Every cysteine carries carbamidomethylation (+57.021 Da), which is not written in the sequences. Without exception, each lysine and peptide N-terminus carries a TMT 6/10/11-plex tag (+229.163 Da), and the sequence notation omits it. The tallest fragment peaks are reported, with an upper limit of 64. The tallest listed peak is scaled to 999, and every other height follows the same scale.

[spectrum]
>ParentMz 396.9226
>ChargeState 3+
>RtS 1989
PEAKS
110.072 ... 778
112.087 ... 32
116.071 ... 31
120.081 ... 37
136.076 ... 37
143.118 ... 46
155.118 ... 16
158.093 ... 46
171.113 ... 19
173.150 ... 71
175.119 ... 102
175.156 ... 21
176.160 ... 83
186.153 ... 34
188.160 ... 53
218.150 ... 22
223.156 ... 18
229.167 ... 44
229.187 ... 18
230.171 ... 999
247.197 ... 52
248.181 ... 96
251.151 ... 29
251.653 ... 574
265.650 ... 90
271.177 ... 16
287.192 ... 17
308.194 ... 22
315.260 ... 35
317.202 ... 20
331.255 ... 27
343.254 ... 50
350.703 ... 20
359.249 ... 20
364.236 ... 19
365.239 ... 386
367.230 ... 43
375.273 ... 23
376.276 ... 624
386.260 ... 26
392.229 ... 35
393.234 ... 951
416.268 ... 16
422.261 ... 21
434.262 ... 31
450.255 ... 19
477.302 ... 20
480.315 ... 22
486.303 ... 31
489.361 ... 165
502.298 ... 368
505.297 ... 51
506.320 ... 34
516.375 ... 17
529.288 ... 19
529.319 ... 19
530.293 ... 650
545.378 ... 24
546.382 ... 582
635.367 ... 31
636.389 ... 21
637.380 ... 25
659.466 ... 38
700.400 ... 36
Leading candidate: GWGLVAK [about even] / AGERGLK [less likely]
The evidence is split between these peptides.
Observed mass: 1187.746 Da
Peaks accounted for, taking the likeliest candidate:
ion	m/z
y1+	376.276
y3+	546.382
y4+	659.466
b1+	287.192
b3+	530.293
y1-NH3+	359.249
a3+	502.298
cleaved tag	230.171

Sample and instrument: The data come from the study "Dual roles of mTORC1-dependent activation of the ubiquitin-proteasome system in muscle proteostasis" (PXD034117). Source species: Mus musculus. Sample details: material: skeletal muscle. The protease here was trypsin. Source instrument: Q Exactive HF.